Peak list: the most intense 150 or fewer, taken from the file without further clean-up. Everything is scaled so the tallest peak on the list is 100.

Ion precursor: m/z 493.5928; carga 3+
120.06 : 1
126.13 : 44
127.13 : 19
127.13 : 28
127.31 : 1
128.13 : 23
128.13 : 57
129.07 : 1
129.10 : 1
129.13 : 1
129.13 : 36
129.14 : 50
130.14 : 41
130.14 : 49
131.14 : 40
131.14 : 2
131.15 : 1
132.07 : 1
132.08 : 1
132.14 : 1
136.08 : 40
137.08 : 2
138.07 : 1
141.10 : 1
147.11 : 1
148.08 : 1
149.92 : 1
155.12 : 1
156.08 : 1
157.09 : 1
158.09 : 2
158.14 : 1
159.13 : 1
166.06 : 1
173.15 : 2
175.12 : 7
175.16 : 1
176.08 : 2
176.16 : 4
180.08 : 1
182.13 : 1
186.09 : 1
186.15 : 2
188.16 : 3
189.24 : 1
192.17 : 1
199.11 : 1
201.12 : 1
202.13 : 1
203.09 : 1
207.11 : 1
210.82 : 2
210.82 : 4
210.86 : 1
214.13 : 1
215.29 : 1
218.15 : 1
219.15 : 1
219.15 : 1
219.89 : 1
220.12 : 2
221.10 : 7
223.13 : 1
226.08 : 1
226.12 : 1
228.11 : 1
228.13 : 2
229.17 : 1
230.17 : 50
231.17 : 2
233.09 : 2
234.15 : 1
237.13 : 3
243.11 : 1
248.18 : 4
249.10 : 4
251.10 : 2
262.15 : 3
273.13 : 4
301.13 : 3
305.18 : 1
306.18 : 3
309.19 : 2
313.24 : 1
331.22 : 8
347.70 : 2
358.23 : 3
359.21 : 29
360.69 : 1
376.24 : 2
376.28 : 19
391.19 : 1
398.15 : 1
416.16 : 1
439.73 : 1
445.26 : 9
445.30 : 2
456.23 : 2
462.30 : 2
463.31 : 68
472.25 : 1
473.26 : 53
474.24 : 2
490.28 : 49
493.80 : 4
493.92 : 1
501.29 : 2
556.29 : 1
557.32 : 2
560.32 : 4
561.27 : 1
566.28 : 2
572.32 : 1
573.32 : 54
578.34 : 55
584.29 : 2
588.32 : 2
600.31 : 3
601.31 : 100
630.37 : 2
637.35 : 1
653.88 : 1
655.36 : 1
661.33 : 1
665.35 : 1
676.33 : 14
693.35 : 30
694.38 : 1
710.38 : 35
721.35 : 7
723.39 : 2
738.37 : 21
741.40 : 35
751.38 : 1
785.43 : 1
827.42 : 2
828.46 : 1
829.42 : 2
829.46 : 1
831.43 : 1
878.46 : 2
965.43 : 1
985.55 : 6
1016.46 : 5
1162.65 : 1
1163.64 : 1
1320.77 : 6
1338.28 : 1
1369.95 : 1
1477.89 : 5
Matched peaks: 376.28 -> y1 +K[+229.1629], 463.31 -> y2 +S, 578.34 -> y3 +D, 741.40 -> y4 +Y, 878.46 -> y5 +H, 439.73 -> y5++, 359.21 -> b1 +[+229.1629]-E, 473.26 -> b2 +N, 601.31 -> b3 +Q, 738.37 -> b4 +H, 1016.46 -> b6 +YD, 445.30 -> y2-H2O, 560.32 -> y3-H2O, 723.39 -> y4-H2O, 456.23 -> b2-NH3, 584.29 -> b3-NH3, 721.35 -> b4-NH3, 360.69 -> b4-H2O++, 331.22 -> a1, 445.26 -> a2, 573.32 -> a3, 710.38 -> a4, 243.11 -> internal NQ, 273.13 -> internal HY-CO, 301.13 -> internal HY, 416.16 -> internal HYD, 136.08 -> Imm-Y, 230.17 -> cleaved tag, 126.13 -> tag reporter, 127.13 -> tag reporter, 127.13 -> tag reporter, 128.13 -> tag reporter, 128.13 -> tag reporter, 129.13 -> tag reporter, 129.13 -> tag reporter, 129.14 -> tag reporter, 130.14 -> tag reporter, 130.14 -> tag reporter, 131.14 -> tag reporter, 131.14 -> tag reporter, 131.15 -> tag reporter, 137.08 -> Imm-Y iso1, 231.17 -> cleaved tag iso1
Candidate: [+229.1629]-ENQHYDSK[+229.1629]
Estimated probability: 99%
PTMs: a TMT 6/10/11-plex tag on the N-terminus and a TMT 6/10/11-plex tag on K8 | Precursor error: -0.1 ppm | Matched intensity: 80% | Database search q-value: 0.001 | Observed mass: 1477.757 Da

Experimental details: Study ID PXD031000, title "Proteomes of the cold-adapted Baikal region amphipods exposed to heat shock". The sample: organism: Eulimnogammarus cyaneus; material: whole body; mixed conditions: heat shock (24.6 °C, 24 h), control 6 °C before and after exposition, pooled reference. The protease here was trypsin. Run on Q Exactive. Multiply charged fragments may be listed at their singly charged m/z, since the data were charge-deconvoluted.